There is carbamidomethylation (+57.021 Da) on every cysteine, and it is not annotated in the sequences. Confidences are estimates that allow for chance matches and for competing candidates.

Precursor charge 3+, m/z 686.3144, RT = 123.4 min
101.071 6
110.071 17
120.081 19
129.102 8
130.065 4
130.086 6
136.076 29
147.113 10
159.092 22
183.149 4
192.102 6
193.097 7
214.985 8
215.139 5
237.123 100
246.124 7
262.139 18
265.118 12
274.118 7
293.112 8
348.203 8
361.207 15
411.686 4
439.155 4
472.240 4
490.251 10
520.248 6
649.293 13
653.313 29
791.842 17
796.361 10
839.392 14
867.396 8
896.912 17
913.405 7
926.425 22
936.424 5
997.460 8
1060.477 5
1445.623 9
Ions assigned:
ion	m/z
y1 +K	147.113
y2 +D	262.139
y3 +V	361.207
y4 +E	490.251
y5 +Y	653.313
y6 +W	839.392
y7 +S	926.425
y8 +A	997.460
y12	1445.623
y13++ +H	791.842
y15++ +PL	896.912
b2 +TY	265.118
b8	913.405
b9 +F	1060.477
y1-H2O	129.102
y1-NH3	130.086
y4-H2O	472.240
y6-NH3++	411.686
a2	237.123
int SW-CO	246.124
int SW	274.118
int YE	293.112
int PLH	348.203
int HGDE	439.155
int PLHGD	520.248
int PLHGDE	649.293
imm H	110.071
imm F	120.081
imm Y	136.076
imm W	159.092
Top hit: TYPLHGDEFASWYEVDK, 99%
Modifications: none
Elemental formula: C96H129N21O30
Explained intensity: 88%
Cleavages seen: 12 of 16
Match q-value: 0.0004
Order not shown by the fragments: T1-Y2, P3-L4, G6-E8

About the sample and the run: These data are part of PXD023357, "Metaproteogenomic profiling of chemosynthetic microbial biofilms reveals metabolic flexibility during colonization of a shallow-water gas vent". Sample conditions: organism: microbial mat metagenome (Epsilon- and Gammaproteobacteria); material: filamentous microbial biofilm; setting: shallow-water marine gas vent, about 3 m depth; extract: total protein, Laemmli buffer and urea, in-gel trypsin digest; method: label-free nanoLC-MS/MS, C18, Q Exactive HF, data-dependent acquisition. For digestion, trypsin was used.